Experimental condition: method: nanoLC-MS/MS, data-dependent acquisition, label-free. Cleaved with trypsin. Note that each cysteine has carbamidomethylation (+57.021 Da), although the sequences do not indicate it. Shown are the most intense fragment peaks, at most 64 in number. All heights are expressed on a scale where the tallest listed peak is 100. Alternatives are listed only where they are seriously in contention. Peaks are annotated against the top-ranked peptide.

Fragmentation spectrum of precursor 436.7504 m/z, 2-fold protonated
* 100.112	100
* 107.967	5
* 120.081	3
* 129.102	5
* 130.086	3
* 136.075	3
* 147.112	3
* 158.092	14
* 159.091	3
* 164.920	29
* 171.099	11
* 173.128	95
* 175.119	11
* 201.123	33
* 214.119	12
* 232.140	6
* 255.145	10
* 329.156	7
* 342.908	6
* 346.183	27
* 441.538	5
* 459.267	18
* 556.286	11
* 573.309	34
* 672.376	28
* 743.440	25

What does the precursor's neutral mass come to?
Evaluating 2 × (m/z − 1.00728) gives 871.486 Da.

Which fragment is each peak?
175.119 (y1 +R), 232.140 (y2 +G), 346.183 (y4 +GG), 459.267 (y5 +L), 573.309 (y6 +N), 672.376 (y7 +V), 201.123 (b2 +SL), 158.092 (y1-NH3), 329.156 (y4-NH3), 556.286 (y6-NH3), 173.128 (a2), 214.119 (internal-VN)

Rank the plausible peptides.
SLVNLGGGR
Confidence: high